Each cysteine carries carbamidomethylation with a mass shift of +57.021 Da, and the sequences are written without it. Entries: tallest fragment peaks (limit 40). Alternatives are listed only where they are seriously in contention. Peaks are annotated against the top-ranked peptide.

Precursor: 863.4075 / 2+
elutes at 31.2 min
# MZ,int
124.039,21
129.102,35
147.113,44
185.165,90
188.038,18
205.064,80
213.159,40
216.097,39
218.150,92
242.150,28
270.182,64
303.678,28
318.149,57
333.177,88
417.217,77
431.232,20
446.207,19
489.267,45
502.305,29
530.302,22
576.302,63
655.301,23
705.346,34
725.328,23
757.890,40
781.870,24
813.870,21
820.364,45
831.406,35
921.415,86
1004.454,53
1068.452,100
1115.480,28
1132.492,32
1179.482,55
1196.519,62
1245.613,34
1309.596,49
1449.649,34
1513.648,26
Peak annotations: y1 +K at 147.113, y2 +A at 218.150, y3 +D at 333.177, y5 +GV at 489.267, y6 +S at 576.302, y7 +E at 705.346, y8 +D at 820.364, y9 +T at 921.415, y10 +M(+15.99) at 1068.452, y11 +Q at 1196.519, y12 +L at 1309.596, y12 2+ at 655.301, y14 +GM(+15.99) at 1513.648, y15 2+ +L at 813.870, b2 +VL at 213.159, b3 +G at 270.182, b4 +M(+15.99) at 417.217, b5 +L at 530.302, y1-H2O at 129.102, y10-CH4SO at 1004.454, y11-NH3 at 1179.482, y14-CH4SO at 1449.649, y15-CH4SO 2+ at 781.870, a2 at 185.165, a5 at 502.305, parent-CH4SO 2+ at 831.406, int. GM(+15.99) at 205.064, int. LQ at 242.150, int. LGM(+15.99) at 318.149, int. LGM(+15.99)L at 431.232, int. GM(+15.99)LQ at 446.207
First choice: VLGM(+15.99)LQM(+15.99)TDESGVDAK (99%)
Calculated mass: 1724.7961 Da
Mass error: +2.5 ppm
Share of listed intensity explained: 85%
Measured neutral mass: 1724.800 Da
Residues the ladder does not order: G12-V13

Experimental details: Taxon: Burkholderia sp. H5.7(2011). The sample: strain: SRS-46; genome: SAMN08567954; material: cells; treatment: uranyl nitrate; dose: 1000 µM uranium; time: 1 day; medium: 4 M medium with 0.04% yeast extract. Peptides were generated by digestion with trypsin. Tandem mass spectra were obtained on Q Exactive.